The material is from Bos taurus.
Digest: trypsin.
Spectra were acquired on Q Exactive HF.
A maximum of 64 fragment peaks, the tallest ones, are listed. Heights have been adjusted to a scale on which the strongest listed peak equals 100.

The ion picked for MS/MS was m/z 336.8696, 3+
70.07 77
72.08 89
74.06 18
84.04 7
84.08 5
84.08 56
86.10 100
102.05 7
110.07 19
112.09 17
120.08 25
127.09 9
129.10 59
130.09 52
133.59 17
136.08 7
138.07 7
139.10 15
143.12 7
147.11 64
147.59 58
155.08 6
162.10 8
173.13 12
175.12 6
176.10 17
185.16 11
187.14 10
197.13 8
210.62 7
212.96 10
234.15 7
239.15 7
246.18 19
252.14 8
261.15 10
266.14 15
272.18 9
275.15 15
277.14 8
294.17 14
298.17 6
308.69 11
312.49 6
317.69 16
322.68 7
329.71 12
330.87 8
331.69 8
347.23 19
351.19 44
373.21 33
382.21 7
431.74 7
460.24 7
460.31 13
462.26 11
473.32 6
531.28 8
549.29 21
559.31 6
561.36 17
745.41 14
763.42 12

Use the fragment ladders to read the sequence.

The neutral mass of the precursor (m/z 336.8696, 3+) is 1007.587 Da.

From the C-terminus, the y series, with water plus one proton (19.018) as its origin:
y1 147.11: +128.09 = K
y2 246.18: +99.07 = V
y3 347.23: +101.05 = T
y4 460.31: +113.08 = L/I
y5 561.36: +101.05 = T
From the last y ion up to MH+: 447.23 = an open gap

From a start of one proton (1.007), the b ions read from the N-terminal end:
b2 294.17: +293.16 = tentatively H + R, order unknown
b3 351.19: +57.02 = G
b5 549.29: +198.10 = tentatively P + T, order unknown
b7 763.42: +214.13 = tentatively L/I + T, order unknown
MH+ minus water minus the last b ion: 227.16 = tentatively K + V, order unknown

b 351.19 plus y 561.36 differs from the neutral mass plus two protons by 97.05 = P

These steps get as far as <293.16>GPTLTVK, leaving the gaps open. Any L could be I.

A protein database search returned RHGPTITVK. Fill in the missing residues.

Gap 293.16 -> RH (293.160)
The peptide's calculated mass is 1007.588 Da.

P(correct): 0.99
Peak annotations: imm. L/I (86.10); imm. V (72.08); imm. P (70.07); y1 (147.11); y1-H2O (129.10); b2^2+ (147.59); imm. K-NH3 (84.08); y1-NH3 (130.09); b3 (351.19); b7-H2O^2+ (373.21); b5 (549.29); imm. H (110.07); y3 (347.23); y2 (246.18); y1^2+ (74.06); y5 (561.36); imm. R-NH3 (112.09); b3^2+ (176.10); b5-H2O^2+ (266.14); b5^2+ (275.15); b2 (294.17); b7-H2O (745.41); y4 (460.31); y6^2+ (329.71); b7 (763.42); internal GP-CO (127.09); y5-H2O^2+ (272.18); prec-H2O^3+ (330.87); b5-H2O (531.28); b6^2+ (331.69); b2-NH3 (277.14); b7^2+ (382.21); b6-H2O^2+ (322.68); internal GP (155.08)